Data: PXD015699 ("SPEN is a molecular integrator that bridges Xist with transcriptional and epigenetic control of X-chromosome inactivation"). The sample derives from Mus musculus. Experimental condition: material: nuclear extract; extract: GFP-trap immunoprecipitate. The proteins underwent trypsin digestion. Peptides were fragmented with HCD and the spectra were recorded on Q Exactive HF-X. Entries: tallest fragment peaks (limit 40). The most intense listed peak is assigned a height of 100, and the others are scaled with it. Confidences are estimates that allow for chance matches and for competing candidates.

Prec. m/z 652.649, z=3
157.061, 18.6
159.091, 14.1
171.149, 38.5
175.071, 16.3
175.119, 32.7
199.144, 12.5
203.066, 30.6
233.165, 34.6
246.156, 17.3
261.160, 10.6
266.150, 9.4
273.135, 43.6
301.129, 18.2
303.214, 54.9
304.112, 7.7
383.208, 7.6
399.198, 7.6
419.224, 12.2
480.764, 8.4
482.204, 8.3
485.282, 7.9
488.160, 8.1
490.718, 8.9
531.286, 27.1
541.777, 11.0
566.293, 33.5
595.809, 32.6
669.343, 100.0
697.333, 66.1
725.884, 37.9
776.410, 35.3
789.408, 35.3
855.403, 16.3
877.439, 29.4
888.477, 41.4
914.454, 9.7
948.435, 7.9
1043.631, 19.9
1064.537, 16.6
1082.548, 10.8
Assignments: 669.34 y12^2, 725.88 y13^2, 776.41 y14^2, 175.12 y1, 595.81 y11^2, 203.07 b2, 877.44 y16^2, 531.29 y10^2, 175.07 a2, 480.76 y9^2, 488.16 b5-18, 304.11 internal SDT
Top candidate: SDSDTLFETSPSSVATRR (0.90)
Modifications: none
Monoisotopic mass: 1954.9232 Da
From protein: DNA (cytosine-5)-methyltransferase (Dnmt1, Q3UHZ3)
Position in protein: 140-157
Taxon: Mus musculus
Residues whose order the peaks leave open: S1-D2, S3-D4, S10-R17